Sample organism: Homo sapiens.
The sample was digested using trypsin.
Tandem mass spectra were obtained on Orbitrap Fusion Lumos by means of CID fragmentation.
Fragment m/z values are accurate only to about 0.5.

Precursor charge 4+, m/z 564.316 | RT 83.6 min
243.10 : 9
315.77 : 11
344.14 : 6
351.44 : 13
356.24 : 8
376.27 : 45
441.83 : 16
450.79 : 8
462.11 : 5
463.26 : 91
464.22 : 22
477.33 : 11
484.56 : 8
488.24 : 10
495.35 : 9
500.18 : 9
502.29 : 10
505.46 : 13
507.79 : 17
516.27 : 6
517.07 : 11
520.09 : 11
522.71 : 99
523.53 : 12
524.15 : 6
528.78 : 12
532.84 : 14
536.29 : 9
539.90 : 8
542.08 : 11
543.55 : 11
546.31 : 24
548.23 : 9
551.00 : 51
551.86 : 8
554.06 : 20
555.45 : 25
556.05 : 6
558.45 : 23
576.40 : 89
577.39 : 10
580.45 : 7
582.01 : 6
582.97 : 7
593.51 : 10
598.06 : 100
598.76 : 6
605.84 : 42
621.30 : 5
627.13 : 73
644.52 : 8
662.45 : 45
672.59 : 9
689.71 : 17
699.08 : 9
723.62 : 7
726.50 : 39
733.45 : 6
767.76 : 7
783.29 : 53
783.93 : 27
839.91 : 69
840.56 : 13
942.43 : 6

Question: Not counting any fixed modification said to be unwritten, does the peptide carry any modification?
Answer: Yes, the peptide has a TMT 6/10/11-plex tag on the N-terminus and a TMT 6/10/11-plex tag on K16.

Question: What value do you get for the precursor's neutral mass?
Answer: A neutral mass of 2253.235 Da follows from (m/z − 1.00728) × 4.

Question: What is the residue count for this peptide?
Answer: The peptide is 16 residues long.

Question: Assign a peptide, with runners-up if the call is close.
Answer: (tmt)-LGHAETDEQLQNIISK(tmt) [almost certain, 99%]

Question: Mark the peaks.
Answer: y1 376.27; y2 463.26; y3 576.40; b7 2+ 477.33; b8 2+ 542.08; b9 2+ 605.84; b10 2+ 662.45; b11 2+ 726.50; b12 2+ 783.29; b13 2+ 839.91; y3-H2O 558.45; b8-H2O 2+ 532.84; a4 580.45; y2 13C 464.22; y3 13C 577.39

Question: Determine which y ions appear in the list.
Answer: y1, y2 and y3.

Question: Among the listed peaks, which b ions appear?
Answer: b7, b8, b9, b10, b11, b12 and b13.